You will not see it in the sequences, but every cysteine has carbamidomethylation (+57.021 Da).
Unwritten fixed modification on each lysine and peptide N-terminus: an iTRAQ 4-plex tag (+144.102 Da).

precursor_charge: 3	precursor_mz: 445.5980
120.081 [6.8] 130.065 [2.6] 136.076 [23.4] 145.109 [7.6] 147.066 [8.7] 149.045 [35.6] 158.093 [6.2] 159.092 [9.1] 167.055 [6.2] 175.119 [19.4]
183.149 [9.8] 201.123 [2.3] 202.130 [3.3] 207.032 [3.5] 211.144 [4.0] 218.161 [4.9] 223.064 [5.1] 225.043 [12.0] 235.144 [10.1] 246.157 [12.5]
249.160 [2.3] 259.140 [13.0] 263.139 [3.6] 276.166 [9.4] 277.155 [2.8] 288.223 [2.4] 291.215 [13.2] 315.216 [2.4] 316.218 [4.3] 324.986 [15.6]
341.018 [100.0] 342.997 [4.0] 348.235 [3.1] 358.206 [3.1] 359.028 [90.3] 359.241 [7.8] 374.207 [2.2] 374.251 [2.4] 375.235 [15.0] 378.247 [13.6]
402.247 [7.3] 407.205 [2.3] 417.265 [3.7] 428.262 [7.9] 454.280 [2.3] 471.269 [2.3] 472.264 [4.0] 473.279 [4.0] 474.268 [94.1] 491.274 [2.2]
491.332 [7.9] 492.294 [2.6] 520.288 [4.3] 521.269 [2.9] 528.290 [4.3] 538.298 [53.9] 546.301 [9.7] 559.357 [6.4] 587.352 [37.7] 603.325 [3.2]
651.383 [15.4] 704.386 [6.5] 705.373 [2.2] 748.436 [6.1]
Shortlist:
* TLDLPIYVTR (confident, 99%)
Elemental formula: C59[13C]3H103N14[15N]O17
Error: -0.4 ppm
Share of listed intensity explained: 48%
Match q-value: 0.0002
Protein's organism: Mus musculus
Order taken from the database: none
Ion assignments: 175.12 -> y1, 276.17 -> y2, 375.24 -> y3, 538.30 -> y4, 651.38 -> y5, 748.44 -> y6, 246.16 -> b1, 359.24 -> b2, 474.27 -> b3, 587.35 -> b4, 158.09 -> y1-NH3, 259.14 -> y2-NH3, 358.21 -> y3-NH3, 520.29 -> y4-H2O, 521.27 -> y4-NH3, 218.16 -> a1, 559.36 -> a4, 183.15 -> internal-LP-CO, 201.12 -> internal-VT, 211.14 -> internal-LP, 235.14 -> internal-YV-CO, 249.16 -> internal-IY-CO, 263.14 -> internal-YV, 277.16 -> internal-IY, 374.21 -> internal-PIY, 473.28 -> internal-PIYV, 136.08 -> immonium Y, 145.11 -> whole tag

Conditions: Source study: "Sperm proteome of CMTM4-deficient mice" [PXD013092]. Sample organism: Mus musculus. The sample was digested using trypsin. MS instrument: Q Exactive.